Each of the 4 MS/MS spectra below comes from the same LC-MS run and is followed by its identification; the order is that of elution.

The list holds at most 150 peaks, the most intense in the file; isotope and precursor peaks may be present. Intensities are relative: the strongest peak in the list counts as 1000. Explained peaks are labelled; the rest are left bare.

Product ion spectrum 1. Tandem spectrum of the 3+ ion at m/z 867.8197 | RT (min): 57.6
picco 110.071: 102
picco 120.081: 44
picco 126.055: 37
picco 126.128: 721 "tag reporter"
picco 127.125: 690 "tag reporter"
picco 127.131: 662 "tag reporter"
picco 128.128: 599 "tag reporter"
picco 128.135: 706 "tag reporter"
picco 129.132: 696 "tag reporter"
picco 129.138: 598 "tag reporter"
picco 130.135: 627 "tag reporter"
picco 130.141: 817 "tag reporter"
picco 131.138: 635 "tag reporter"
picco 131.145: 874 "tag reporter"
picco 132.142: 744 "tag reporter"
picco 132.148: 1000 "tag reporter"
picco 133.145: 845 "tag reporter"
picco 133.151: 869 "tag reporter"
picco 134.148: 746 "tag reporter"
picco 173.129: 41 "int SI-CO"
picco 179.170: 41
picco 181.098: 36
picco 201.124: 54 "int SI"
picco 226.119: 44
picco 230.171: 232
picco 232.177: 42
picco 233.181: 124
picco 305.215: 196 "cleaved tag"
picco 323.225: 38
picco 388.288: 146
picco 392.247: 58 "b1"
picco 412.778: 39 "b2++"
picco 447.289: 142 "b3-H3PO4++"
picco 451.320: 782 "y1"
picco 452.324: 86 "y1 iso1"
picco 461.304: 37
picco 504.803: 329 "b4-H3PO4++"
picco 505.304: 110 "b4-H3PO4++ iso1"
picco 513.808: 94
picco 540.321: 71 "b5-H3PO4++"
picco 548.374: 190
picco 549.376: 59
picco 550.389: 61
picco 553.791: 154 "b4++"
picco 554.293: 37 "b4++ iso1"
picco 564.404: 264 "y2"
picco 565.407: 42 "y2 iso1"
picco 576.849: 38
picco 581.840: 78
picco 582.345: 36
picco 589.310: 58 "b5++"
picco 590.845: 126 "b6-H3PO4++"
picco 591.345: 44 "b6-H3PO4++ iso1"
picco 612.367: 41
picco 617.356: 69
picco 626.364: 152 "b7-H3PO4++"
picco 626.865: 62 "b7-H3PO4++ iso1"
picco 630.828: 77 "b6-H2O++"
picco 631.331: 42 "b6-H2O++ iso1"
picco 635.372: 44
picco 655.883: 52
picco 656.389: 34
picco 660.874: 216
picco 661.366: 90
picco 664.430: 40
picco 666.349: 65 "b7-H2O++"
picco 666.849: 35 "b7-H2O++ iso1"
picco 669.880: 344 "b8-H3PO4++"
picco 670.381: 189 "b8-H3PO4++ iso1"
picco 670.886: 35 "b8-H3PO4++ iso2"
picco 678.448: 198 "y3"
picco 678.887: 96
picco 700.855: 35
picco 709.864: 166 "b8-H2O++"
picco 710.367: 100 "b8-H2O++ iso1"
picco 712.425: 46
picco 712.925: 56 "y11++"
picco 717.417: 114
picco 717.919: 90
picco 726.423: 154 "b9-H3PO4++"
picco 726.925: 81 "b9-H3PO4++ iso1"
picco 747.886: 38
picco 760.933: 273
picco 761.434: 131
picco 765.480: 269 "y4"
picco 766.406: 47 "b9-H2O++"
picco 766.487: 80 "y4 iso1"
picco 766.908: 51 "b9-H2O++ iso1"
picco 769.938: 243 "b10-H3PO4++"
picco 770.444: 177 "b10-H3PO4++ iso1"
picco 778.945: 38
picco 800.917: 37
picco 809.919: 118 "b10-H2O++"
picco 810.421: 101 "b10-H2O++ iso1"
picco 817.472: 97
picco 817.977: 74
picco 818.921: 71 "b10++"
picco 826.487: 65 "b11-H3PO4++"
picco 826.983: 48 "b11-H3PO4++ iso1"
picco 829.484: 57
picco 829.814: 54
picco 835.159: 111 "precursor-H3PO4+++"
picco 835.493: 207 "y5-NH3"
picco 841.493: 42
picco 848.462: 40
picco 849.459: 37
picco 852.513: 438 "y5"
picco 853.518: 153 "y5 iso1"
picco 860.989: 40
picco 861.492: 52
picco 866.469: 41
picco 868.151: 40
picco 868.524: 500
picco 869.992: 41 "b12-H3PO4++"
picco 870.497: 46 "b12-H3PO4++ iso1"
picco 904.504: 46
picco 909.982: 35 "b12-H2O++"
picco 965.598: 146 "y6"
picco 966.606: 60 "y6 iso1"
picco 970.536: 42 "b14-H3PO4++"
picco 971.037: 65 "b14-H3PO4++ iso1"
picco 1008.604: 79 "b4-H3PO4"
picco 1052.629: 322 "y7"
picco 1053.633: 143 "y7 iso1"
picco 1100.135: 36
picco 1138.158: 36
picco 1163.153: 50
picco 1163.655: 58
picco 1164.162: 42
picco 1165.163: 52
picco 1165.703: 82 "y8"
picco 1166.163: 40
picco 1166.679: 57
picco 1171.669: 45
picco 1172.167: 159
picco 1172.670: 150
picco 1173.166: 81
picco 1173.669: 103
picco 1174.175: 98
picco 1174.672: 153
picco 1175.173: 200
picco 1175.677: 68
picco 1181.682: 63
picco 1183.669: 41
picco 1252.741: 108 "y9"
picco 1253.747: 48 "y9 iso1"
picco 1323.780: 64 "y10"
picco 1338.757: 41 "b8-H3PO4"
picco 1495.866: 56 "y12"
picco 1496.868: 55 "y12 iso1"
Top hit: (+304.21)-SK(+304.21)S(+79.97)DATASISLSSNLK(+304.21)
Confidence in the match: probable
Other possibilities: nothing close
Molecular formula: C90[13C]21H193N22[15N]6O39P
Bond coverage: 14 of 15
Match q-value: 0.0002
Source protein: Phosphatidylinositol 4-kinase beta (PI4KB, Q9UBF8)
Protein positions: 275-290
Stretches of unproven order: S3-D4

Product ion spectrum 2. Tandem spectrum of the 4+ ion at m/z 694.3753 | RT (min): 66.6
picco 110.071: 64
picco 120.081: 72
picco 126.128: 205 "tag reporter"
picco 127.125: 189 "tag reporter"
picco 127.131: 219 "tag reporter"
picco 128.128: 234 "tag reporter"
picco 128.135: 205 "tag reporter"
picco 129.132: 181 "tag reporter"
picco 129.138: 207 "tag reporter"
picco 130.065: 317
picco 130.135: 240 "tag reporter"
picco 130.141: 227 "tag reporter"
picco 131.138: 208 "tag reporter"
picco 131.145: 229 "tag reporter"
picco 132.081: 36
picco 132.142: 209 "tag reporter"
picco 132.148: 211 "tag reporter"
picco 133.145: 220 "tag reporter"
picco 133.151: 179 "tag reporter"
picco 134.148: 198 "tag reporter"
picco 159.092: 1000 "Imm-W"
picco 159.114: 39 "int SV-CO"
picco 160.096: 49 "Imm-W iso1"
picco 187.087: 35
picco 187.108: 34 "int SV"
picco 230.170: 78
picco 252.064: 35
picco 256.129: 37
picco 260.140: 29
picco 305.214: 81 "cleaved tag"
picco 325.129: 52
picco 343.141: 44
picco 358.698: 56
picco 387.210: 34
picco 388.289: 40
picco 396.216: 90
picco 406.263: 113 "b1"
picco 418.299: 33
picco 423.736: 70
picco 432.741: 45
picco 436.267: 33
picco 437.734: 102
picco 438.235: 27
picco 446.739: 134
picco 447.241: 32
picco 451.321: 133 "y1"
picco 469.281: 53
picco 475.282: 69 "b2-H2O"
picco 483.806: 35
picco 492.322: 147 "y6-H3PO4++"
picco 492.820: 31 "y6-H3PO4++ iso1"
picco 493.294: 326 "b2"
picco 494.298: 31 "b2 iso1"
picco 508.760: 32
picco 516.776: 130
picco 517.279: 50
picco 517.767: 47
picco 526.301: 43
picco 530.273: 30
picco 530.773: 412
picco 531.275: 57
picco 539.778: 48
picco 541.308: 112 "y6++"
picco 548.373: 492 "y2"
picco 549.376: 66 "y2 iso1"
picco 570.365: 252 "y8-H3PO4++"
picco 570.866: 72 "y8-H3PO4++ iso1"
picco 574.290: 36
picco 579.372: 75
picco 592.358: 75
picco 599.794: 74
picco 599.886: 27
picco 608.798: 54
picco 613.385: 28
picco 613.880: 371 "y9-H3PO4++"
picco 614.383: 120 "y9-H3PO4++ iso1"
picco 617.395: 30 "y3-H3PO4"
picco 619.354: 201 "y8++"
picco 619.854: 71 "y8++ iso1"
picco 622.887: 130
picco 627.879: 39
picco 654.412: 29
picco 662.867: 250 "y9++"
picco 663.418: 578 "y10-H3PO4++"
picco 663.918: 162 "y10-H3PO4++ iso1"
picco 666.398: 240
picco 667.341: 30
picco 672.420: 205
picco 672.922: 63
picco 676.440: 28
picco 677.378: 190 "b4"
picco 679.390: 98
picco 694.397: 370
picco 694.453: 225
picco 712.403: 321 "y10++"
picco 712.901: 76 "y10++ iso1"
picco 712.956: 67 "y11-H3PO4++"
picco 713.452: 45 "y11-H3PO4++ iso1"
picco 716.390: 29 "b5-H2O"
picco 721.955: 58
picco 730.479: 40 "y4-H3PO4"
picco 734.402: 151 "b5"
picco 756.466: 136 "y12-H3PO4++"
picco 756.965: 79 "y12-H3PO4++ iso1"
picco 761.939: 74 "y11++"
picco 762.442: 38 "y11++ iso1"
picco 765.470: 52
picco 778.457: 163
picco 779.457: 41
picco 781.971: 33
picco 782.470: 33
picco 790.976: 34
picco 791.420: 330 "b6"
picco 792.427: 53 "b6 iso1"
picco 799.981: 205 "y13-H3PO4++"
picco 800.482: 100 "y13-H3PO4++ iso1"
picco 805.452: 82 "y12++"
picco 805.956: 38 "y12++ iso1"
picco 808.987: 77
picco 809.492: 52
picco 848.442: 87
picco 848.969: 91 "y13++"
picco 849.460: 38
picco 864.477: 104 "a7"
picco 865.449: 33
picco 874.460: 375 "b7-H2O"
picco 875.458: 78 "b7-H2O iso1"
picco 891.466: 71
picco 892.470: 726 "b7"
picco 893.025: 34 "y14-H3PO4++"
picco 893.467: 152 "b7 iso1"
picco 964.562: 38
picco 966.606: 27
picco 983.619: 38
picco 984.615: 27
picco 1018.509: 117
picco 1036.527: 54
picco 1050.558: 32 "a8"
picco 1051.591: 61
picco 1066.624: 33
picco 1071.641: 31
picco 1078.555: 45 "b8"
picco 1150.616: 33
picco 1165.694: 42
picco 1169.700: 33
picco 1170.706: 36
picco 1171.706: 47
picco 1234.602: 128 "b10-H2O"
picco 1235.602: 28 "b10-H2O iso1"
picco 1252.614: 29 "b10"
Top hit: (+304.21)-TSPSGGTWSSVVSGVPRLS(+79.97)PK(+304.21)
Confidence in the match: confident
Other possibilities: nothing close
Molecular formula: C107[13C]14H199N28[15N]4O39P
Bond coverage: 15 of 20
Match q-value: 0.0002
Source protein: Ataxin-2 (ATXN2, Q99700)
Protein positions: 666-686
Stretches of unproven order: P3-S4, G14-V15, P16-S19

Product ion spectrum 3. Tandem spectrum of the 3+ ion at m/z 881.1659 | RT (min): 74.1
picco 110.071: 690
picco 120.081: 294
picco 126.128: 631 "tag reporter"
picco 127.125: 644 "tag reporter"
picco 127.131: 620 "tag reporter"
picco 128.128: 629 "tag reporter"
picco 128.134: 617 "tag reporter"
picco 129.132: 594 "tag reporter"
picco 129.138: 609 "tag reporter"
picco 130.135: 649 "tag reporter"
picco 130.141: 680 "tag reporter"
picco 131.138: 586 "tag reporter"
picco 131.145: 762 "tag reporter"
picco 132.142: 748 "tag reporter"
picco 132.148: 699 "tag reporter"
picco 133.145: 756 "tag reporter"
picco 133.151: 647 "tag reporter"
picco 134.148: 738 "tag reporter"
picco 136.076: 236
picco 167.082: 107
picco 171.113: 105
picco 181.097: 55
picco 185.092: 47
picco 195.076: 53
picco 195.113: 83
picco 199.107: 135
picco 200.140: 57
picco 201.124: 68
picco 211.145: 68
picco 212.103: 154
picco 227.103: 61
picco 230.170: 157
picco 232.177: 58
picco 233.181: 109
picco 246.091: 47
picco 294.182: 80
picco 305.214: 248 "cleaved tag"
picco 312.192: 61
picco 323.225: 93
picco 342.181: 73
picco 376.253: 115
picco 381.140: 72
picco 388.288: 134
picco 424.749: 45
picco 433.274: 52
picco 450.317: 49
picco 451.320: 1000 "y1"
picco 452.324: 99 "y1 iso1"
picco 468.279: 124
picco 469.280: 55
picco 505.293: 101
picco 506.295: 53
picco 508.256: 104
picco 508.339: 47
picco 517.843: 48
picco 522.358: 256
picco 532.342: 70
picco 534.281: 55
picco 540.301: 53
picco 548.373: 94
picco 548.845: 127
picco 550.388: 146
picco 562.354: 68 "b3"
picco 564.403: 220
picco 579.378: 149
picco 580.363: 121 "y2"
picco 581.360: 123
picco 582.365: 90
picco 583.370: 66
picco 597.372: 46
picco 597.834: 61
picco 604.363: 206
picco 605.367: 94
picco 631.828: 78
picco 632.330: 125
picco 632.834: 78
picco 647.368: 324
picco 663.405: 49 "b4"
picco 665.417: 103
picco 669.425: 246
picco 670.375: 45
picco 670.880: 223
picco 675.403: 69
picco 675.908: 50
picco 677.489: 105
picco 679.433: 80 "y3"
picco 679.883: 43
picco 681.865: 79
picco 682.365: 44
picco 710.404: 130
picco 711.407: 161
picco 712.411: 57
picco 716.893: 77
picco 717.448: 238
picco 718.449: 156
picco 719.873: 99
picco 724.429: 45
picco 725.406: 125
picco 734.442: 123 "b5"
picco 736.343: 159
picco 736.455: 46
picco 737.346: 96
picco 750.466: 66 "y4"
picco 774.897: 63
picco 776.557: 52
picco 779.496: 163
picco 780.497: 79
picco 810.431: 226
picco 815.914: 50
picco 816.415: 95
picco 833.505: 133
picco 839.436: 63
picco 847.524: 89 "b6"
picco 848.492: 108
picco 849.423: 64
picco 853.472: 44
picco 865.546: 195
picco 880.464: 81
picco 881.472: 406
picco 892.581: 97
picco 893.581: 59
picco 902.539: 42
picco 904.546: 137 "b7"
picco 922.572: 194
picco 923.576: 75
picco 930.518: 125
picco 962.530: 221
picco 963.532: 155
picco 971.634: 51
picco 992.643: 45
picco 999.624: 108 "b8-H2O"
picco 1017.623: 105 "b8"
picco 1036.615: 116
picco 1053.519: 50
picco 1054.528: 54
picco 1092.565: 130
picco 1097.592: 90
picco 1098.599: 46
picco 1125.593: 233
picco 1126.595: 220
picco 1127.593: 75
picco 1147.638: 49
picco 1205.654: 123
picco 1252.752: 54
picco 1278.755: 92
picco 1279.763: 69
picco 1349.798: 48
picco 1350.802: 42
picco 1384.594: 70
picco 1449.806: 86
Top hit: (+304.21)-LGSTAIGIQTSEGVC(+57.02)LAVEK(+304.21)
Confidence in the match: confident
Other possibilities: nothing close
Molecular formula: C102[13C]14H199N25[15N]4O37S
Bond coverage: 10 of 19
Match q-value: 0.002
Source protein: Proteasome subunit alpha type-5 (PSMA5, P28066)
Protein positions: 33-52
Stretches of unproven order: L1-S3, Q9-L16

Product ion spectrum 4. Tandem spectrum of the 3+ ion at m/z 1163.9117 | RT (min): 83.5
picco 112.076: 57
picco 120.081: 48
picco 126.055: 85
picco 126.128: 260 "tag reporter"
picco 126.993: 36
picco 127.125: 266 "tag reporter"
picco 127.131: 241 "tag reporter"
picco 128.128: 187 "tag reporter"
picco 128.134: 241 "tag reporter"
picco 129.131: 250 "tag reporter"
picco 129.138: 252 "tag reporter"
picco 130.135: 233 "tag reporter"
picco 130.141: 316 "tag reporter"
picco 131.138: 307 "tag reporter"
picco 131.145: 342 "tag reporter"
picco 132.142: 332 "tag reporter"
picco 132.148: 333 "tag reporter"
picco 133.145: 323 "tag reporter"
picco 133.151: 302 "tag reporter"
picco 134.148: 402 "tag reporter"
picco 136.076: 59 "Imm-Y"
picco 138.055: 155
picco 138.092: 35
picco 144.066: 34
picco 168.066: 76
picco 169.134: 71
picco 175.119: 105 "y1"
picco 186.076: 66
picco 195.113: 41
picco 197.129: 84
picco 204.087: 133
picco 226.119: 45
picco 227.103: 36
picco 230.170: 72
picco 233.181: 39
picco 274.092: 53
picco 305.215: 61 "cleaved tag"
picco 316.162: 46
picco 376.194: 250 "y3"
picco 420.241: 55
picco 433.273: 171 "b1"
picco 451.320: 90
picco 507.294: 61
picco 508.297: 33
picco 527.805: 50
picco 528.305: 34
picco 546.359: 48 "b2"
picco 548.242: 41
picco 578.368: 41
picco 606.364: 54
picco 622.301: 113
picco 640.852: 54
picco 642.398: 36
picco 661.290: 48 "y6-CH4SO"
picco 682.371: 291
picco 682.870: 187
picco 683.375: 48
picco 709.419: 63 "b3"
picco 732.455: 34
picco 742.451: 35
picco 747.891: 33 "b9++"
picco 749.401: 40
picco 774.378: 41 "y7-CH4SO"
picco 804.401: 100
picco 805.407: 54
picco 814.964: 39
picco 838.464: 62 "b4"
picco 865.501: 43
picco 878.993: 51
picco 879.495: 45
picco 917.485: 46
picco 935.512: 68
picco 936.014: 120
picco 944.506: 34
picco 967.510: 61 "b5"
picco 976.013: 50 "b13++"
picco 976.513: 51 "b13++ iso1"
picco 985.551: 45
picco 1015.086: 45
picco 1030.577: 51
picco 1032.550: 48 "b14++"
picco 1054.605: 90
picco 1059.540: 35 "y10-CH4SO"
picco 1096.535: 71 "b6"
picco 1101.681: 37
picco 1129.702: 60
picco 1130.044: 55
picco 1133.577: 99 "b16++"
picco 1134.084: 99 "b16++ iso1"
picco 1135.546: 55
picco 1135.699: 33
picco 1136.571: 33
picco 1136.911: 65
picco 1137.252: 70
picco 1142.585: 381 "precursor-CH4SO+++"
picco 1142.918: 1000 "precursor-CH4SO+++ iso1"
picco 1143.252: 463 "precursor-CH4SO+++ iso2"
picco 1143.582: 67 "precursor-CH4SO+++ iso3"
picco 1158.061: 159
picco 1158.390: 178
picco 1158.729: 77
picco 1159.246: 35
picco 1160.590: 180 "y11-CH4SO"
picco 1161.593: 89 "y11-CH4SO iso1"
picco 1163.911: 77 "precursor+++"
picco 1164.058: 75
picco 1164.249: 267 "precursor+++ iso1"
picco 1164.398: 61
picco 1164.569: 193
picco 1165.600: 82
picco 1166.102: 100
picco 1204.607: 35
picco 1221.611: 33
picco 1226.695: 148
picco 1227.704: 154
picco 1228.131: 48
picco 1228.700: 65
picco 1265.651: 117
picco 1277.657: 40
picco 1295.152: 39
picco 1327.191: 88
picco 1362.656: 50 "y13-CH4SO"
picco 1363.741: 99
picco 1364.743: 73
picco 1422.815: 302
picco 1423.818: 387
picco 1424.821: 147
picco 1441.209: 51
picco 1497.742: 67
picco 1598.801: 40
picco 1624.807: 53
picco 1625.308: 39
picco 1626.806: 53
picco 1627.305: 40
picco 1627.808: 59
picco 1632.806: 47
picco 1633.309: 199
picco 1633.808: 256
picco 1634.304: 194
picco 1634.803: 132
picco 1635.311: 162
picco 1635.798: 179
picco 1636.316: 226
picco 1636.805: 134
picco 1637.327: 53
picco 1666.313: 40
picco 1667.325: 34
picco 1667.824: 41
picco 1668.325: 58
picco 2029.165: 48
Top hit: (+304.21)-QLYEEEIRELQSQISDTSVVLSM(+15.99)DNSR
Confidence in the match: probable
Other possibilities: nothing close
Molecular formula: C140[13C]7H242N38[15N]2O55S
Bond coverage: 12 of 26
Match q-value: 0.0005
Source protein: Keratin, type II cytoskeletal 8 (KRT8, P05787)
Protein positions: 226-252
Stretches of unproven order: I7-E9, L10-Q13, S15-D16, T17-D24, N25-S26

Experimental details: Sample origin: Homo sapiens. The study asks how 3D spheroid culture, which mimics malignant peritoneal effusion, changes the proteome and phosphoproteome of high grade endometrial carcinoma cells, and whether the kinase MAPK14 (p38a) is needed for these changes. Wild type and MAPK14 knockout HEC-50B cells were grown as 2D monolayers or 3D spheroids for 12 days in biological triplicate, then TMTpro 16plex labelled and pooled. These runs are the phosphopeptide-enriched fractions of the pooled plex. Experimental condition: strain: HEC-50B; material: cells; time: 12 days culture; extract: phosphopeptides (Fe-NTA enrichment); mixed conditions: wild type and MAPK14 knockout, 2D monolayer and 3D spheroid; fraction: 3. Digestion: trypsin. Fragmentation by HCD; spectra measured on Orbitrap Exploris 480.